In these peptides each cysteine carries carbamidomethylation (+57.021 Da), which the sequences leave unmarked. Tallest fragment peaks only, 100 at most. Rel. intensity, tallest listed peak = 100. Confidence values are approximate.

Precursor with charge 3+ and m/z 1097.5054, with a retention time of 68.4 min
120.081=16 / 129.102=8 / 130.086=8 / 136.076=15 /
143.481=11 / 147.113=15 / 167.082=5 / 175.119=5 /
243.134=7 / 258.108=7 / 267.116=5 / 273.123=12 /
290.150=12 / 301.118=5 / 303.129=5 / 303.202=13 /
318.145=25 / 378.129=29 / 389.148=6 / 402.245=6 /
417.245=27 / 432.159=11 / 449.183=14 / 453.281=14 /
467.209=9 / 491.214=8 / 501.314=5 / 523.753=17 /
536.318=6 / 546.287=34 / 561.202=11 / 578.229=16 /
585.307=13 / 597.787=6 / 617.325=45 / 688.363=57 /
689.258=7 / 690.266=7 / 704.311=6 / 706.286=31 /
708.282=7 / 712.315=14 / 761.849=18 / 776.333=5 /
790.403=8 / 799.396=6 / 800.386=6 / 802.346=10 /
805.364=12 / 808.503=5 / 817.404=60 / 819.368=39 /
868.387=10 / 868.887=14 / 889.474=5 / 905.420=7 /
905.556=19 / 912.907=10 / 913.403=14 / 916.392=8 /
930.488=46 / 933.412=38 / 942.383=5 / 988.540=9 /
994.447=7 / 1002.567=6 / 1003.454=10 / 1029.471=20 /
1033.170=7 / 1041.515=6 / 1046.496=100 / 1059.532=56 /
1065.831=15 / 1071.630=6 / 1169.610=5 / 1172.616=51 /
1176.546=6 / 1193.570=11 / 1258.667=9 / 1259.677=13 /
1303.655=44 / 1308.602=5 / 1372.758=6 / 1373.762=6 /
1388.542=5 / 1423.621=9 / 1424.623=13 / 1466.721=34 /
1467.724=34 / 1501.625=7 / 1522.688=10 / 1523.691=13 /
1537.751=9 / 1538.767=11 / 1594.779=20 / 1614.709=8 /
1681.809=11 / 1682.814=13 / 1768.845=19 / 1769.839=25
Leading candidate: (+26)-QYMEQLNIFDDVSSGAYMLELEAAENGVK
ID confidence: unlikely
Precursor neutral mass: 3289.494 Da
Matched peaks: 120.081 imm. F | 129.102 y_1-H2O | 130.086 y_1-NH3 | 136.076 imm. Y | 147.113 y_1 | 243.134 int. LE | 258.108 int. EQ | 290.150 a_2 | 301.118 b_2-NH3 | 303.129 int. SSGA | 303.202 y_3 | 318.145 b_2 | 378.129 int. FDD | 389.148 int. MEQ | 417.245 y_4 | 432.159 b_3-NH3 | 449.183 b_3 | 491.214 int. IFDD | 546.287 y_5 | 561.202 b_4-NH3 | 578.229 b_4 | 617.325 y_6 | 688.363 y_7 | 689.258 b_5-NH3 | 706.286 b_5 | 799.396 y_8-H2O | 800.386 y_8-NH3 | 802.346 b_6-NH3 | 817.404 y_8 | 819.368 b_6 | 905.420 a_7 | 916.392 b_7-NH3 | 930.488 y_9 | 933.412 b_7 | 1029.471 b_8-NH3 | 1041.515 y_10-H2O | 1046.496 b_8 | 1059.532 y_10 | 1172.616 y_11 | 1176.546 b_9-NH3 | 1193.570 b_9 | 1303.655 y_12 | 1308.602 b_10 | 1423.621 b_11 | 1424.623 b_11 isotope | 1466.721 y_13 | 1467.724 y_13 isotope | 1522.688 b_12 | 1523.691 b_12 isotope | 1537.751 y_14 | 1538.767 y_14 isotope | 1594.779 y_15 | 1681.809 y_16 | 1682.814 y_16 isotope | 1768.845 y_17 | 1769.839 y_17 isotope

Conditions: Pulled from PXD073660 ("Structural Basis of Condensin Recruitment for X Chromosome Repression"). organism=Caenorhabditis elegans. Digest: trypsin. MS instrument: Orbitrap Ascend.